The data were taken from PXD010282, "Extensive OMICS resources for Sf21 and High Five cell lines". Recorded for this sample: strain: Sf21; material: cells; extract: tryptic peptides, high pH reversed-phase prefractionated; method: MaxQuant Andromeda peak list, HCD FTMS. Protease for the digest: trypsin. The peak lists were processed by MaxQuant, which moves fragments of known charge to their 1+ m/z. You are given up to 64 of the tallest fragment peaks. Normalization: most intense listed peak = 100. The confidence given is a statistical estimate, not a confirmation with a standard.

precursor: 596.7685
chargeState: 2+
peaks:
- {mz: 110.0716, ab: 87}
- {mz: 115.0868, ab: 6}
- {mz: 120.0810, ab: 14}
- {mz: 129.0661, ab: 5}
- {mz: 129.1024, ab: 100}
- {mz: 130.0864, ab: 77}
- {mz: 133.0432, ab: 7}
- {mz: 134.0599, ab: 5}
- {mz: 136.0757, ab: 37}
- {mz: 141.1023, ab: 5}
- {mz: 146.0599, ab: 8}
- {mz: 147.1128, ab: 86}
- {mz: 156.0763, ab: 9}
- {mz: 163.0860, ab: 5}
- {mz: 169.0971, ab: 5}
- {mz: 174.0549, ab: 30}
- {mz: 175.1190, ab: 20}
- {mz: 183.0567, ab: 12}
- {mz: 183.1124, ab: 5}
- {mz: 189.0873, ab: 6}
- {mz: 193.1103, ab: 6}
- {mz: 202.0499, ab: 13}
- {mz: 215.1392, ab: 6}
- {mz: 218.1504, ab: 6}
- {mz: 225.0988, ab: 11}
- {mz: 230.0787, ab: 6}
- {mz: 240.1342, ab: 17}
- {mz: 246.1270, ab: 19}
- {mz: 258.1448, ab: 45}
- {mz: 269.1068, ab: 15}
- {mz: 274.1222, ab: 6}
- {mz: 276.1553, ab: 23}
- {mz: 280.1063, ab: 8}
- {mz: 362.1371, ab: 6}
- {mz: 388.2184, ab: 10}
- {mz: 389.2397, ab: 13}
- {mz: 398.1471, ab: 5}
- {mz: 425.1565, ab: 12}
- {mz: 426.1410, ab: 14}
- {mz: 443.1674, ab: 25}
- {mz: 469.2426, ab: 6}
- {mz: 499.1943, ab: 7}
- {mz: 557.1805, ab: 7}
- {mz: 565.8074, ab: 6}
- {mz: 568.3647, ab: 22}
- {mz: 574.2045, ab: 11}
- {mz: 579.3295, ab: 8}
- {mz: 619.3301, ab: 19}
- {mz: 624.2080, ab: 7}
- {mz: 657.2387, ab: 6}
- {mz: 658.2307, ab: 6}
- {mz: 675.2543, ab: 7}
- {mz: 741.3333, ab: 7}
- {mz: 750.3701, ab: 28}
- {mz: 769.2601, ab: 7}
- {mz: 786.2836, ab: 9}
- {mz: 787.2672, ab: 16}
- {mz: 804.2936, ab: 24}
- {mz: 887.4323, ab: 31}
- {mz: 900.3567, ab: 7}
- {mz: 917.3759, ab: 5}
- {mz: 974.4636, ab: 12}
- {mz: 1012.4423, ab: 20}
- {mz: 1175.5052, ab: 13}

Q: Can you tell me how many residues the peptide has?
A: The peptide is 9 residues long.

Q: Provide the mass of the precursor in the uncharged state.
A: Neutral mass: 1191.522 Da; formula: (m/z − 1.00728) × 2.

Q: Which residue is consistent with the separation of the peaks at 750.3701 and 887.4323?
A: The peaks are 137.0622 apart, matching histidine (H) with residue mass 137.0589.

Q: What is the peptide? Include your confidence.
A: W[+31.9898]SHMTELEK (strong)

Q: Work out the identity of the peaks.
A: H immonium 110.0716, y1-H2O 129.1024, y1-NH3 130.0864, y1 147.1128, SH internal 225.0988, y2-H2O 258.1448, HM internal 269.1068, y2 276.1553, MTE internal 362.1371, y3 389.2397, b3-H2O 425.1565, b3 443.1674, HMTE internal 499.1943, b4 574.2045, y5 619.3301, b5-H2O 657.2387, b5 675.2543, y6 750.3701, b6-H2O 786.2836, b6 804.2936, y7 887.4323, b7 917.3759, y8 974.4636

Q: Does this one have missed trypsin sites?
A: Missed cleavages: none.